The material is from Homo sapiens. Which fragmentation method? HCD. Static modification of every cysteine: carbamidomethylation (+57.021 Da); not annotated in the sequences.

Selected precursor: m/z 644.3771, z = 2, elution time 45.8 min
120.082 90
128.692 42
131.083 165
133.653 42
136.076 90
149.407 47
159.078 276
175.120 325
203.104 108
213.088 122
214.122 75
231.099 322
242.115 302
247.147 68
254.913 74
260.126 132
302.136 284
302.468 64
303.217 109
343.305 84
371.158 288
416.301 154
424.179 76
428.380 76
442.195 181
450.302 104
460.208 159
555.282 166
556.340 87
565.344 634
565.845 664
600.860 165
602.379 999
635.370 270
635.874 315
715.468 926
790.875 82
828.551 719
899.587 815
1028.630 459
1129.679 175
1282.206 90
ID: SATEALLWLKR
ID confidence: near certain
Runners-up: n/a
PTMs: none
Elemental formula: C59H98N16O16
Error: +3.9 ppm
Explained intensity: 90%
Order taken from the database: none
Annotation:
120.082 90 unknown
128.692 42 unknown
131.083 165 a2
133.653 42 unknown
136.076 90 unknown
149.407 47 unknown
159.078 276 b2
175.120 325 y1
203.104 108 int. TE-CO
213.088 122 int. TE-H2O
214.122 75 unknown
231.099 322 int. TE
242.115 302 b3-H2O
247.147 68 unknown
254.913 74 unknown
260.126 132 b3
302.136 284 int. ATE
302.468 64 unknown
303.217 109 y2
343.305 84 unknown
371.158 288 b4-H2O
416.301 154 y3
424.179 76 unknown
428.380 76 unknown
442.195 181 b5-H2O
450.302 104 y7^2
460.208 159 b5
555.282 166 b6-H2O
556.340 87 y9-H2O^2
565.344 634 y9^2
565.845 664 y9^2 isotope
600.860 165 y10^2
602.379 999 y4
635.370 270 prec-H2O^2
635.874 315 prec-NH3^2
715.468 926 y5
790.875 82 unknown
828.551 719 y6
899.587 815 y7
1028.630 459 y8
1129.679 175 y9
1282.206 90 unknown